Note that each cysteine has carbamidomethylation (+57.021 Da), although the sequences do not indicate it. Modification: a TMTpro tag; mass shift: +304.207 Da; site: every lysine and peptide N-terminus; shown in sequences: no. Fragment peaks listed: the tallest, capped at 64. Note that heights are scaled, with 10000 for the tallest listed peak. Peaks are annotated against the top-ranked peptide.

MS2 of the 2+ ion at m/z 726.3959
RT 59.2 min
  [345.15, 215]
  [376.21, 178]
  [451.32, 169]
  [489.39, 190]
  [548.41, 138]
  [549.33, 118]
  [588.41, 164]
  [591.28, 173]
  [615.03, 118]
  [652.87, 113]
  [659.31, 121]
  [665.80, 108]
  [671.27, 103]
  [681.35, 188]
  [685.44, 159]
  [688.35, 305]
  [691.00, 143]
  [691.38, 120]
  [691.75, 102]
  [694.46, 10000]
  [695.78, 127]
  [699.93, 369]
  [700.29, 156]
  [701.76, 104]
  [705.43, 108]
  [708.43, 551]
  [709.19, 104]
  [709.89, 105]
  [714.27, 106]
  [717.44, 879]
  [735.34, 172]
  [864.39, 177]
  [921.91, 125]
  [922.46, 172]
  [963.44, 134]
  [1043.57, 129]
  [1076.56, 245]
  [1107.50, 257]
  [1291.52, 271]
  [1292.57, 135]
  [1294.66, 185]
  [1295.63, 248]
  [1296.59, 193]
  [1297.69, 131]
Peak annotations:
345.15,y3
717.44,b4
1076.56,y10
1107.50,b8
Top candidate: ALVEAGM(ox)DVAR 90%
PTMs: oxidation on M7; Mass error: -0.1 ppm; Cleavages seen: 3 of 10; Observed mass: 1450.777 Da; Order not shown by the fragments: L2-E4, A5-D8, V9-R11

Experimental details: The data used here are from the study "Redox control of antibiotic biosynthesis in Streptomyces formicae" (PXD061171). Sample origin: Streptomyces formicae. Experimental condition: material: whole-cell biomass; medium: SFM agar; time: 5 days growth. Digested with trypsin. The fragmentation method was CID, and the measurements were made on Orbitrap Eclipse. Fragments were measured at unit resolution, so match them within 0.5 m/z.